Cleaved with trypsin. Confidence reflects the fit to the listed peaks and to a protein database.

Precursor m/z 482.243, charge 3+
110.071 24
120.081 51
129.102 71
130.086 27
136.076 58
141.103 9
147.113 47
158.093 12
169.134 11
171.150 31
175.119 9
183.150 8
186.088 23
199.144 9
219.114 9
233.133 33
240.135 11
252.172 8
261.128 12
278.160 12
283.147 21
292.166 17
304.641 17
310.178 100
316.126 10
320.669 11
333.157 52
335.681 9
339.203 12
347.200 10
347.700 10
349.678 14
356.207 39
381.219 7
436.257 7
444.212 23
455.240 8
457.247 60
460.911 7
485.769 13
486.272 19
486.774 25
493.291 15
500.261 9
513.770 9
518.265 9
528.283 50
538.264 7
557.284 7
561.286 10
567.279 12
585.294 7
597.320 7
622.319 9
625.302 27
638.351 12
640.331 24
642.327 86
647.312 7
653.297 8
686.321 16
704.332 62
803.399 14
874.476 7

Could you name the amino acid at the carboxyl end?
K (lysine).

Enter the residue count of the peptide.
Residue count: 12.

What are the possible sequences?
M[Oxidation]LKEEGVNAFYK - 0.99

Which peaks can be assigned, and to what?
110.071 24 none
120.081 51 immonium F
129.102 71 y1-H2O
130.086 27 y1-NH3
136.076 58 immonium Y
141.103 9 none
147.113 47 y1
158.093 12 NA-CO internal
169.134 11 none
171.150 31 none
175.119 9 none
183.150 8 none
186.088 23 NA internal
199.144 9 none
219.114 9 AF internal
233.133 33 a2
240.135 11 none
252.172 8 none
261.128 12 b2
278.160 12 none
283.147 21 none
292.166 17 y2-H2O
304.641 17 none
310.178 100 y2
316.126 10 none
320.669 11 none
333.157 52 NAF internal
335.681 9 none
339.203 12 none
347.200 10 none
347.700 10 none
349.678 14 none
356.207 39 none
381.219 7 none
436.257 7 none
444.212 23 KEEG internal
455.240 8 none
457.247 60 y3
460.911 7 parent-CH4SO^3
485.769 13 none
486.272 19 none
486.774 25 none
493.291 15 none
500.261 9 b4-H2O
513.770 9 none
518.265 9 b4
528.283 50 y4
538.264 7 none
557.284 7 none
561.286 10 none
567.279 12 none
585.294 7 none
597.320 7 none
622.319 9 none
625.302 27 y5-NH3
638.351 12 none
640.331 24 b6-CH4SO
642.327 86 y5
647.312 7 b5
653.297 8 none
686.321 16 b6-H2O
704.332 62 b6
803.399 14 b7
874.476 7 none